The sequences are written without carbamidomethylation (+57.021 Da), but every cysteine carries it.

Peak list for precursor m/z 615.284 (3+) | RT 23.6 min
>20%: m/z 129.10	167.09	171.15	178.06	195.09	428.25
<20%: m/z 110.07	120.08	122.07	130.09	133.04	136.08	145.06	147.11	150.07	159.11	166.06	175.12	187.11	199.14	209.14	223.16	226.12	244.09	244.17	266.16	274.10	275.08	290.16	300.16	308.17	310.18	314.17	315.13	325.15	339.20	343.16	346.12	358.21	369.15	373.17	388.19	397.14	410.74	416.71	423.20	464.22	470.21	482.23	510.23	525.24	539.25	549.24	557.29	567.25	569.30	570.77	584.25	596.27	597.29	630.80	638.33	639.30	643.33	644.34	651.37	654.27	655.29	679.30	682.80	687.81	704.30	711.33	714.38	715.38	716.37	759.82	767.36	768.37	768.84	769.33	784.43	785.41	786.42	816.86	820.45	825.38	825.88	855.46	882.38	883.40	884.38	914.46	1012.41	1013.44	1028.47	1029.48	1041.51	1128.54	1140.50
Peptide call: GHIN(deam)GSHKEDLANCYK, 0.99
Modifications: deamidation on N4
Monoisotopic mass: 1842.8319 Da
Protein: ADP-ribose glycohydrolase MACROD2 (MACROD2, A1Z1Q3)
Peak labels: H immonium = 110.07 | y1-H2O = 129.10 | y1-NH3 = 130.09 | C(cam) immonium = 133.04 | Y immonium = 136.08 | internal GS = 145.06 | y1 = 147.11 | a2 = 167.09 | b2 = 195.09 | internal HK = 266.16 | internal NC = 275.08 | b3-H2O = 290.16 | internal DLA = 300.16 | b3 = 308.17 | y2 = 310.18 | internal ANC = 346.12 | internal KED = 373.17 | internal N(deam)GSH = 397.14 | b8^2+ = 416.71 | b4 = 423.20 | y3 = 470.21 | internal SHKE = 482.23 | internal HKED = 510.23 | b6-H2O = 549.24 | b6 = 567.25 | y9^2+ = 570.77 | y4 = 584.25 | b12^2+ = 630.80 | y10^2+ = 639.30 | y5 = 655.29 | b13-NH3^2+ = 679.30 | b13^2+ = 687.81 | y12^2+ = 711.33 | y6 = 768.37 | y13^2+ = 768.84 | y14-NH3^2+ = 816.86 | y14^2+ = 825.38 | y14^2+ isotope = 825.88 | y7 = 883.40

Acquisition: Taxon: Homo sapiens. Conditions of this sample: clinical group: histologically normal; time: adult; material: ovary; extract: basic reversed-phase peptide fractionation; method: basic reversed-phase fractionation, LTQ Orbitrap Elite; fraction: 17. enzyme=trypsin. The fragments were produced by HCD.